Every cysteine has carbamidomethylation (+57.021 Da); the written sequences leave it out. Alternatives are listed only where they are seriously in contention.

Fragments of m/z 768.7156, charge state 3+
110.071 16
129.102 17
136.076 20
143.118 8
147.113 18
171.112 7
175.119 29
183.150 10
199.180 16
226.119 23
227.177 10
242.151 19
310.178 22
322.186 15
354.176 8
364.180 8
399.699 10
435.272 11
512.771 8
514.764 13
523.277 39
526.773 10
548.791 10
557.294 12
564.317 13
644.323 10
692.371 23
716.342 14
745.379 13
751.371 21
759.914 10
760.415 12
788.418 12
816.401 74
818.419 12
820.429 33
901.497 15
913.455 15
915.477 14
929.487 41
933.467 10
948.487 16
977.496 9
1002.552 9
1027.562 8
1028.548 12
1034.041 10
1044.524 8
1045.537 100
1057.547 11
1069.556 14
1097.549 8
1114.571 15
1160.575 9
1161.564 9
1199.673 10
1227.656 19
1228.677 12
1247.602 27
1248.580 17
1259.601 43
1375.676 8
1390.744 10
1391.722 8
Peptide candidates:
1. IRENMTALQSDPQQQELFR (0.99)
PTMs: none
Precursor error: -3.4 ppm
Cleavages seen: 14 of 18
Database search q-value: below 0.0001
Measured neutral mass: 2303.125 Da
Order taken from the database: I1-M5
Ions assigned:
175.119,y1
226.119,internal-PQ
242.151,internal-LQ
322.186,y2
354.176,internal-PQQ
364.180,b6-18^2
399.699,b7-18^2
435.272,y3
514.764,y8-17^2
523.277,y8^2
564.317,y4
644.323,b5
692.371,y5
745.379,b6
816.401,b7
820.429,y6
901.497,a8
929.487,b8
948.487,y7
1045.537,y8
1057.547,b9
1160.575,y9
1247.602,y10
1259.601,b11
1375.676,y11

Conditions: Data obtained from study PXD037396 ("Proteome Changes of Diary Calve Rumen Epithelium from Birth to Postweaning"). The sample was prepared from Bos taurus. Experimental condition: strain: Holstein; material: rumen epithelium. Proteolysis: trypsin. Run on Q Exactive HF, fragmented with HCD.